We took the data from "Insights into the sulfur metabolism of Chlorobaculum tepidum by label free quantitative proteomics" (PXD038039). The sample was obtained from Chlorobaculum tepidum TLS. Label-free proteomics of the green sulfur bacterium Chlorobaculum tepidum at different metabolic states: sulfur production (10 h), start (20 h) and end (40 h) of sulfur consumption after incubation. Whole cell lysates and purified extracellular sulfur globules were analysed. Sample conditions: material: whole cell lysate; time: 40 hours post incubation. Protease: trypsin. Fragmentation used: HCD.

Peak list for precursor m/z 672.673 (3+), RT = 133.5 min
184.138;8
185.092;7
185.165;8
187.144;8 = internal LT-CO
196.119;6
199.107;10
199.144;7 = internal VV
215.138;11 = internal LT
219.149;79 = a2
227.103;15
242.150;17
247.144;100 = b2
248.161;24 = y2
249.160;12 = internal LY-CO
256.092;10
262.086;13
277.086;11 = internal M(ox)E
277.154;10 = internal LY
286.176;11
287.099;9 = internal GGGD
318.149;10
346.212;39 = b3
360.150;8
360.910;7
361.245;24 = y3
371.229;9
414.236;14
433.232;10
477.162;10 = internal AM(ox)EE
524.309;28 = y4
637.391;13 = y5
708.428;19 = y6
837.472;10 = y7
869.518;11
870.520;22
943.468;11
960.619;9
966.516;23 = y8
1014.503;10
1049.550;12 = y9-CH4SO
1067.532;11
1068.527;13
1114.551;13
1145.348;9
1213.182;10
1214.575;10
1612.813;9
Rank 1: VFVVGGGDTAM(ox)EEALYLTK
Confidence: confident
Other candidates: none close
PTMs: oxidation on M11
Intensity explained: 60%
Cleavages seen: 9 of 18
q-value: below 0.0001
Protein: Thioredoxin reductase (trxB, Q8KE48)
Protein's organism: Chlorobaculum tepidum
Precursor neutral mass: 2014.997 Da
Order taken from the database: V1-F2, V4-M11, T18-K19